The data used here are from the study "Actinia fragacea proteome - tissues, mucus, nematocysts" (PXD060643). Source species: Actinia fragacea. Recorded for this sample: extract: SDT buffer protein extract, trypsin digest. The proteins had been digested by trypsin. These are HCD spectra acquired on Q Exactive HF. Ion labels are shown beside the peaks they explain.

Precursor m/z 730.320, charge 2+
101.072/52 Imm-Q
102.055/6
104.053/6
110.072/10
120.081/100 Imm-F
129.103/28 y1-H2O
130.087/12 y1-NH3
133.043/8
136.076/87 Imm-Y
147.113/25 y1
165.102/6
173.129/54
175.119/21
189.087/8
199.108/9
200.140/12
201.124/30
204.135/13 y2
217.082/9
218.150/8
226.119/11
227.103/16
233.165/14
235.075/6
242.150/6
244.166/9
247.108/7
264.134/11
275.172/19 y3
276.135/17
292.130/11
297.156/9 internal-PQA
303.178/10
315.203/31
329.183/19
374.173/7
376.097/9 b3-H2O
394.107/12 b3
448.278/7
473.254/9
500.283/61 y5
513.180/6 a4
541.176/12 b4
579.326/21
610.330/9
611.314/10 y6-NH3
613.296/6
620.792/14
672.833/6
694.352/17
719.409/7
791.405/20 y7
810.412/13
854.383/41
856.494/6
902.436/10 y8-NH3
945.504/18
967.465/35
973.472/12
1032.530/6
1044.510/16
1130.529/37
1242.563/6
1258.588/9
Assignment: C(+39.99)SYFQYQPQAGK
Match probability: 70%
Neutral mass: 1458.625 Da